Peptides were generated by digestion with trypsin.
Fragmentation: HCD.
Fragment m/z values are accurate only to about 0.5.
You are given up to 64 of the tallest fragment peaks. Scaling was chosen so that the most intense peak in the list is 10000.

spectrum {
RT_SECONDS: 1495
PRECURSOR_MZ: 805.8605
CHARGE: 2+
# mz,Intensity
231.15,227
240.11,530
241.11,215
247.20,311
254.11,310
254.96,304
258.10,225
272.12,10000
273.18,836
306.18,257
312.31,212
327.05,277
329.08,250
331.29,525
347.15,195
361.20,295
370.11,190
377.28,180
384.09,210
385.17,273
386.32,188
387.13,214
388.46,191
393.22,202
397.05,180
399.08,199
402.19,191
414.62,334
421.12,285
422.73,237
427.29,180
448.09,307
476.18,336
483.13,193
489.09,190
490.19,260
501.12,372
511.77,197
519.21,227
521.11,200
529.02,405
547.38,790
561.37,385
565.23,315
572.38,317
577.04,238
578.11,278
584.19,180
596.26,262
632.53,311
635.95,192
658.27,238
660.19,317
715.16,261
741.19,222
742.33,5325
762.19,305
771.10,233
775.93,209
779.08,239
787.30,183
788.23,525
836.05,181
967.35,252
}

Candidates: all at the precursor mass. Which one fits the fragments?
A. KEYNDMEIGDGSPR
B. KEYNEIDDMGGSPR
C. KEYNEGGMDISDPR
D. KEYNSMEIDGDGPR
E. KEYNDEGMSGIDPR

E fits best.

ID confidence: high, 98%
Peak annotations: 240.11 (b2-H2O+); 258.10 (b2+); 272.12 (y2+); 387.13 (y3+); 393.22 (a3+); 421.12 (b3+); 762.19 (b6-NH3+); 967.35 (b8+)